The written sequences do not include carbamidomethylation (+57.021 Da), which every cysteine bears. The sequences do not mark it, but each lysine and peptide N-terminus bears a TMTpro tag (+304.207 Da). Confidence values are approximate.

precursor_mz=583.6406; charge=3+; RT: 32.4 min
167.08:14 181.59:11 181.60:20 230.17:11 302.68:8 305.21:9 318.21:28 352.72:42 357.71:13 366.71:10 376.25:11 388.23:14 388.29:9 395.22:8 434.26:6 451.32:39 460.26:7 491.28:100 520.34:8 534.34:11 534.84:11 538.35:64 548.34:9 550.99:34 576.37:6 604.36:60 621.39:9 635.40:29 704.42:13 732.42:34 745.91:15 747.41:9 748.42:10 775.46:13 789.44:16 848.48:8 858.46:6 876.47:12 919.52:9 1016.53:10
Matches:
1. ADLQGSAS[+79.9663]PSK (0.99)
Modified residues: phosphorylation on S8 | Calculated mass: 1747.9003 Da | Error: -0.2 ppm | Matched intensity: 71% | Bond coverage: 9 of 10 | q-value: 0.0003 | Species: Mus musculus | Precursor neutral mass: 1747.900 Da | Order not shown by the fragments: A7-S8
Matched peaks: intact tag at 305.21 | y3++ at 318.21 | y4-H3PO4++ at 352.72 | b1+ at 376.25 | y5-H3PO4++ at 388.23 | y1+ at 451.32 | y7-H3PO4++ at 460.26 | b2+ at 491.28 | y2-H2O+ at 520.34 | y2+ at 538.35 | a3+ at 576.37 | b3+ at 604.36 | y3+ at 635.40 | y4-H3PO4+ at 704.42 | b4+ at 732.42 | y5-H3PO4+ at 775.46 | b5+ at 789.44 | a6+ at 848.48 | b6-H2O+ at 858.46 | b6+ at 876.47 | y7-H3PO4+ at 919.52 | b8-H3PO4+ at 1016.53

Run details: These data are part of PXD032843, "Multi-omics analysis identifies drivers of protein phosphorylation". Sample: Mus musculus. Experimental condition: strain: Collaborative Cross strains (mixed in multiplex); material: heart; treatment: fasted 6 hours; extract: Fe-NTA phosphopeptide enrichment; multiplexed samples: male and female mice of 58 Collaborative Cross strains plus pooled reference. Enzyme used for proteolysis: trypsin. Fragmentation was done with HCD.